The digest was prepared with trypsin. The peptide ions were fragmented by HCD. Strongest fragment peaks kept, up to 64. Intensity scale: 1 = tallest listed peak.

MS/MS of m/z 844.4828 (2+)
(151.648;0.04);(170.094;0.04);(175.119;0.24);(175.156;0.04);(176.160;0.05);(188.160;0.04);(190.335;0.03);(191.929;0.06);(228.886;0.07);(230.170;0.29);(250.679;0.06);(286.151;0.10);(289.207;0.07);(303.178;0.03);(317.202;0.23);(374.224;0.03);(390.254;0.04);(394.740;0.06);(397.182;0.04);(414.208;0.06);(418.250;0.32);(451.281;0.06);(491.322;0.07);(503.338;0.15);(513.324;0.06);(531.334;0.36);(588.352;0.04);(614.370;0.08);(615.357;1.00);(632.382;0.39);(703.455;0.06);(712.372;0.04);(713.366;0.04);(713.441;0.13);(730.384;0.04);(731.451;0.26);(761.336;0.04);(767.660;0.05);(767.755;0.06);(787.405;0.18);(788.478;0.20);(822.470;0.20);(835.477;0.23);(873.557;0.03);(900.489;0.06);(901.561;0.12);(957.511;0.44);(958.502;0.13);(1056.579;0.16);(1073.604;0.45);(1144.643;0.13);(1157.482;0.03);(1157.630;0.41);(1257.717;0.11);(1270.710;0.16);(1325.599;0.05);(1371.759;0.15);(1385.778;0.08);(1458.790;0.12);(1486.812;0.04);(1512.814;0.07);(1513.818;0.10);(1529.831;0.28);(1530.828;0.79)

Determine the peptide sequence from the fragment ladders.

The 2+ precursor at m/z 844.4828 corresponds to a neutral mass of 1686.951 Da.

y ladder, starting at 19.018 for water plus a proton, read from the C-terminus:
y1 175.119: +156.101 = R
y2 303.178: +128.059 = Q
y? 615.357: +312.179 = an unread stretch
y? 730.384: +115.027 = D
y? 787.405: +57.021 = G
y? 900.489: +113.084 = L/I
y? 957.511: +57.022 = G
y? 1056.579: +99.068 = V
y? 1157.630: +101.051 = T
y? 1270.710: +113.080 = L/I
y? 1371.759: +101.049 = T
Gap from the last y ion to MH+: 316.20 = S with the terminal +229.16

b series | from N-terminus | start H+ (1.007):
b1 317.202: +316.195 = S with the terminal +229.16
b2 418.250: +101.048 = T
b3 531.334: +113.084 = L/I
b4 632.382: +101.048 = T
b5 731.451: +99.069 = V
b6 788.478: +57.027 = G
b7 901.561: +113.083 = L/I
b9 1073.604: +172.043 = a mass that would fit D + G
b10 1144.643: +71.039 = A
b11 1257.717: +113.074 = L/I
b12 1385.778: +128.061 = Q
From the end of the b ladder to the whole peptide (MH+, less water): 284.17 = a mass that would fit Q + R

Peptide matched to the spectrum: (+229.16)-STITVGLGDALQQR, computed mass 1686.947 Da. Telling L from I takes more than these masses.

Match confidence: 99%
What each peak is: y5 at 615.357, b9 at 1073.604, y9 at 957.511, y11 at 1157.630, b4 at 632.382, b3 at 531.334, b2 at 418.250, intact tag at 230.170, b5 at 731.451, y1 at 175.119, b1 at 317.202, precursor-18(2+) at 835.477, b6 at 788.478, y7 at 787.405, y10 at 1056.579, y12 at 1270.710, y13 at 1371.759, a3 at 503.338, b10 at 1144.643, b5-18 at 713.441, b7 at 901.561, b11 at 1257.717, y2-17 at 286.151, b4-18 at 614.370, b12 at 1385.778, a1 at 289.207, a5 at 703.455, y8 at 900.489, y3-17 at 414.208, b3-18 at 513.324, y6 at 730.384, a2 at 390.254, y6-18 at 712.372, y2 at 303.178, a7 at 873.557